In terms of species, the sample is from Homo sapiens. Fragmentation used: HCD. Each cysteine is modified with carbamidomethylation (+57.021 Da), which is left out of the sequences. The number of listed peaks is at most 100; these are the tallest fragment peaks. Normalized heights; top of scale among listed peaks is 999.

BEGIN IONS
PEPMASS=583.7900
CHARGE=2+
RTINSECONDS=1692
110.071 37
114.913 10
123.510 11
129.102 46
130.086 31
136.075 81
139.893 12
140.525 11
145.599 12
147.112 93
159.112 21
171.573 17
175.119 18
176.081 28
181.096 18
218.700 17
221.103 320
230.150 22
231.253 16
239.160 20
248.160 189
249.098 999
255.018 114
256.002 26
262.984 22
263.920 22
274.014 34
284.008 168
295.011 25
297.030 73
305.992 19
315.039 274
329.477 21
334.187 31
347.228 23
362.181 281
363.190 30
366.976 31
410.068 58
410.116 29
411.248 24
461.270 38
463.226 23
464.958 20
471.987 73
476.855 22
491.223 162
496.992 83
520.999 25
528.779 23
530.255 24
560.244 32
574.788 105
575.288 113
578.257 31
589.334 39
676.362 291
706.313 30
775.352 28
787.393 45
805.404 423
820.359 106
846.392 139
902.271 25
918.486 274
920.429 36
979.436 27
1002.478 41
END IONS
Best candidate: [Gln->pyro-Glu]-QHLESQNVTK, 99%
Mods: cyclisation to pyroglutamate on the N-terminus
Chemical formula: C49H79N15O18
Monoisotopic mass: 1165.5728 Da
Error: -6.3 ppm
Matched intensity: 67%
Cleavages seen: 8 of 9
Source protein: Protein Smaug homolog 2 (SAMD4B, Q5PRF9)
Location: 334-343
Species: Homo sapiens
Order taken from the database: Q1-H2
Explained peaks: y1 (147.11); y2 (248.16); y3 (347.23); y4 (461.27); y5 (589.33); y6 (676.36); y7 (805.40); y8 (918.49); b2 (249.10); b3 (362.18); b4 (491.22); b5 (578.26); b6 (706.31); b7 (820.36); y1-H2O (129.10); y1-NH3 (130.09); y2-H2O (230.15); y7-H2O (787.39); b5-H2O (560.24); a2 (221.10); a3 (334.19); a4 (463.23); prec-H2O++ (574.79); immonium H (110.07); prec-H2O++ M+1 (575.29)